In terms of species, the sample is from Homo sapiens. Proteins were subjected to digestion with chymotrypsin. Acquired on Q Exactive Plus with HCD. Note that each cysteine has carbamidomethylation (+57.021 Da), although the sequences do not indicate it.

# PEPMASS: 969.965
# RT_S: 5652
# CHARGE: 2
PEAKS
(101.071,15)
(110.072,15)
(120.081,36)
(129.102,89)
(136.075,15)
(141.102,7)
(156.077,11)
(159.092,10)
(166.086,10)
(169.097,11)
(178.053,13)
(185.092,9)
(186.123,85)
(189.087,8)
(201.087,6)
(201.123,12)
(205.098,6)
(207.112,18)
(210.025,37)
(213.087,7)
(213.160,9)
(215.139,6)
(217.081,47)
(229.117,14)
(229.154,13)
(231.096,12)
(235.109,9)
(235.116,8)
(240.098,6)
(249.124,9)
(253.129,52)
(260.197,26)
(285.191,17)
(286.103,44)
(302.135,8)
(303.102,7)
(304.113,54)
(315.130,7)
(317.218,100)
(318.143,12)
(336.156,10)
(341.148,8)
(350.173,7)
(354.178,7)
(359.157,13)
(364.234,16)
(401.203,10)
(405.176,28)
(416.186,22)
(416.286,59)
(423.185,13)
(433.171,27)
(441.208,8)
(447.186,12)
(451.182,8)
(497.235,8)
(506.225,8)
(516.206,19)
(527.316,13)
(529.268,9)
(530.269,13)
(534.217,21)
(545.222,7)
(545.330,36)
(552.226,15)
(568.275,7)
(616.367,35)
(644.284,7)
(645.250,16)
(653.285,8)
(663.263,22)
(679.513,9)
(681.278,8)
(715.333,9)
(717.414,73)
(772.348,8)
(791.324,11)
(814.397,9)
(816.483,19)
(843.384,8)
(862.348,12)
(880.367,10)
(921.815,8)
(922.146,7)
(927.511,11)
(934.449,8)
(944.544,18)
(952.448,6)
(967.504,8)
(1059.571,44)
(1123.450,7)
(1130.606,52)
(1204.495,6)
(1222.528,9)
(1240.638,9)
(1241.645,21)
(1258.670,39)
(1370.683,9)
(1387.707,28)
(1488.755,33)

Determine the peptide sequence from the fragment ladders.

The precursor's neutral mass is 1937.915 Da, given m/z 969.965 and charge 2+.

y ladder, read from the C-terminal end, beginning with water plus a proton (19.018):
y2 260.197: +241.179 = a gap that could be K + L/I
y3 317.218: +57.021 = G
y4 416.286: +99.068 = V
y5 545.330: +129.044 = E
y6 616.367: +71.037 = A
y7 717.414: +101.047 = T
y8 816.483: +99.069 = V
y9 944.544: +128.061 = Q
y10 1059.571: +115.027 = D
y11 1130.606: +71.035 = A
y12 1258.670: +128.064 = Q
y13 1387.707: +129.037 = E
y14 1488.755: +101.048 = T
Step from the last y ion to MH+: 450.17 = a gap, left open

From a start of one proton (1.007), the b ions read from the N-terminal end:
b2 217.081: +216.074 = a gap that could be D + T, or E + S
b3 304.113: +87.032 = S
b4 451.182: +147.069 = F
b5 552.226: +101.044 = T
b6 681.278: +129.052 = E
b8 880.367: +199.089 = a gap that could be A + Q
b10 1123.450: +243.083 = a gap that could be D + Q, or E + N, or G + W
b11 1222.528: +99.078 = V

These steps get as far as [216.074]SFTEQADQVTAEVG[241.179], leaving the gaps open.

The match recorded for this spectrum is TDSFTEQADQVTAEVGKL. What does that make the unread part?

- TD: calculated 216.075, observed 216.074
- KL: calculated 241.179, observed 241.179
The peptide's calculated mass is 1937.922 Da.

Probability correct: 99%
Assignments: 101.071 [Imm-Q] | 120.081 [Imm-F] | 186.123 [internal GK] | 189.087 [a2] | 201.087 [internal AE] | 201.123 [internal VT] | 207.112 [internal SF-CO] | 213.087 [internal TE-H2O] | 217.081 [b2] | 229.117 [internal EV] | 231.096 [internal TE] | 235.109 [internal SF] | 249.124 [internal FT] | 260.197 [y2] | 285.191 [internal VGK] | 286.103 [b3-H2O] | 302.135 [internal TAE] | 304.113 [b3] | 315.130 [internal QAD] | 317.218 [y3] | 318.143 [internal SFT-H2O] | 336.156 [internal SFT] | 341.148 [internal TEQ-H2O] | 359.157 [internal TEQ] | 401.203 [internal VTAE] | 416.286 [y4] | 423.185 [a4] | 433.171 [b4-H2O] | 451.182 [b4] | 506.225 [internal FTEQ] | 527.316 [y5-H2O] | 534.217 [b5-H2O] | 545.330 [y5] | 552.226 [b5] | 616.367 [y6] | 663.263 [b6-H2O] | 681.278 [b6] | 717.414 [y7] | 791.324 [b7-H2O] | 816.483 [y8] | 862.348 [b8-H2O] | 880.367 [b8] | 927.511 [y9-NH3] | 944.544 [y9] | 1059.571 [y10] | 1123.450 [b10] | 1130.606 [y11] | 1222.528 [b11] | 1240.638 [y12-H2O] | 1241.645 [y12-NH3] | 1258.670 [y12] | 1370.683 [y13-NH3] | 1387.707 [y13] | 1488.755 [y14]